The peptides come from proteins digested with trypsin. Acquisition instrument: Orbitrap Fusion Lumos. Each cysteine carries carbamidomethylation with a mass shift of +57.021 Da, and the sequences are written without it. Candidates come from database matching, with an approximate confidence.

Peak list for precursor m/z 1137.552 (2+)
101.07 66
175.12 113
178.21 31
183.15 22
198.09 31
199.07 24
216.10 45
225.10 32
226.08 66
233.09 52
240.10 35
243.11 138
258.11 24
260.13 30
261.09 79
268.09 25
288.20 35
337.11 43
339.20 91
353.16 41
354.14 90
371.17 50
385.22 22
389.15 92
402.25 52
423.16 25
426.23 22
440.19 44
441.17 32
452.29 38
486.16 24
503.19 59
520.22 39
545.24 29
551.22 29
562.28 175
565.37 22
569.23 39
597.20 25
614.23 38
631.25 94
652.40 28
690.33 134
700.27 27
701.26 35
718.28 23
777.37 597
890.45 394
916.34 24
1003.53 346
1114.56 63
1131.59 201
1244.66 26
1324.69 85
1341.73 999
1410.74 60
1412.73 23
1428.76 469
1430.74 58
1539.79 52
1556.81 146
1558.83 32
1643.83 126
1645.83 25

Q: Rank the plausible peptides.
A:
#1 MEQNQSQSPLQLLSQCNIR	almost certain

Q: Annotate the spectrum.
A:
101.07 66 Imm-Q
175.12 113 y1
178.21 31 ?
183.15 22 ?
198.09 31 internal-QS-18
199.07 24 ?
216.10 45 internal-QS
225.10 32 ?
226.08 66 ?
233.09 52 a2
240.10 35 internal-EQ-18
243.11 138 internal-QN
258.11 24 internal-EQ
260.13 30 ?
261.09 79 b2
268.09 25 ?
288.20 35 y2
337.11 43 ?
339.20 91 internal-PLQ
353.16 41 ?
354.14 90 ?
371.17 50 internal-QNQ
385.22 22 y3-17
389.15 92 b3
402.25 52 y3
423.16 25 ?
426.23 22 internal-QSPL
440.19 44 ?
441.17 32 ?
452.29 38 internal-PLQL
486.16 24 b4-17
503.19 59 b4
520.22 39 ?
545.24 29 ?
551.22 29 ?
562.28 175 y4
565.37 22 internal-PLQLL
569.23 39 ?
597.20 25 ?
614.23 38 b5-17
631.25 94 b5
652.40 28 internal-PLQLLS
690.33 134 y5
700.27 27 b6-18
701.26 35 b6-17
718.28 23 b6
777.37 597 y6
890.45 394 y7
916.34 24 b8-17
1003.53 346 y8
1114.56 63 y9-17
1131.59 201 y9
1244.66 26 y10
1324.69 85 y11-17
1341.73 999 y11
1410.74 60 y12-18
1412.73 23 ?
1428.76 469 y12
1430.74 58 ?
1539.79 52 y13-17
1556.81 146 y13
1558.83 32 ?
1643.83 126 y14
1645.83 25 ?